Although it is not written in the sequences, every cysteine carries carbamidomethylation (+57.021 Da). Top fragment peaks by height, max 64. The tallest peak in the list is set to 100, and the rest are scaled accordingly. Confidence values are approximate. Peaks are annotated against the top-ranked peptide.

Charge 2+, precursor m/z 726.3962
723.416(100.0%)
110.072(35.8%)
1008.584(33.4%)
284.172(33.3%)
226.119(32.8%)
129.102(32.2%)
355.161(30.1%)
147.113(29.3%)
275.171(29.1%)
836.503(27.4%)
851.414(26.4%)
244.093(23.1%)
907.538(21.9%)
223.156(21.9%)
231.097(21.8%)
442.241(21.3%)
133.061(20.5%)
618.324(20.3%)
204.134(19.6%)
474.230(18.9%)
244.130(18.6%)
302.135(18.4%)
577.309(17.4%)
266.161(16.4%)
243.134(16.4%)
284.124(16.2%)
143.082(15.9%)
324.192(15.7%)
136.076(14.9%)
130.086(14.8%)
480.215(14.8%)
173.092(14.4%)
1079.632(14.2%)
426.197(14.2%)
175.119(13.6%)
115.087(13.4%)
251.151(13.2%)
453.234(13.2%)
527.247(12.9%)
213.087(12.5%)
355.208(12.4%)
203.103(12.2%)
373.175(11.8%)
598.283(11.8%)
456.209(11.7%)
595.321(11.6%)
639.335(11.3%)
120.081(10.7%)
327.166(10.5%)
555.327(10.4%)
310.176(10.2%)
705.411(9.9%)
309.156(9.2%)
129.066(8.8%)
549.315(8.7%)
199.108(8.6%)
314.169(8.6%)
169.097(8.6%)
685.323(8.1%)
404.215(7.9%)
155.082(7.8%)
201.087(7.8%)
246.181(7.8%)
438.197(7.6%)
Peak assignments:
immonium H 110.072
a2 115.087
y1-18 129.102
y1-17 130.086
b2 143.082
y1 147.113
internal AT-18 155.082
internal PA 169.097
internal AT 173.092
internal EA 201.087
internal TE-28 203.103
internal TE-18 213.087
b3-18 226.119
internal TE 231.097
b3 244.130
y2-18 266.161
internal ATE-18 284.124
y2 284.172
internal ATE 302.135
b4-18 355.161
y3 355.208
b4 373.175
b5-18 426.197
y4 442.241
b6-18 527.247
y5 555.327
internal PALSAH 577.309
b7-18 598.283
y7-18 705.411
y7 723.416
y8 836.503
y9 907.538
y10 1008.584
y11 1079.632
Match: AATEATALPALSAHK [99%]
Mods: none
Intensity explained: 63%
Bonds covered: 12 of 14
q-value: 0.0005
Neutral mass: 1450.778 Da
Stretches of unproven order: P9-A10

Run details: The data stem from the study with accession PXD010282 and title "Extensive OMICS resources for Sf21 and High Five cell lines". The study's record names Spodoptera frugiperda and Trichoplusia ni. The sample: strain: Sf21; material: cells; extract: tryptic peptides, high pH reversed-phase prefractionated; method: MaxQuant Andromeda peak list, HCD FTMS. Digestion protease: trypsin. Peaks come from MaxQuant's processed lists, in which most multiply charged fragments are given as 1+.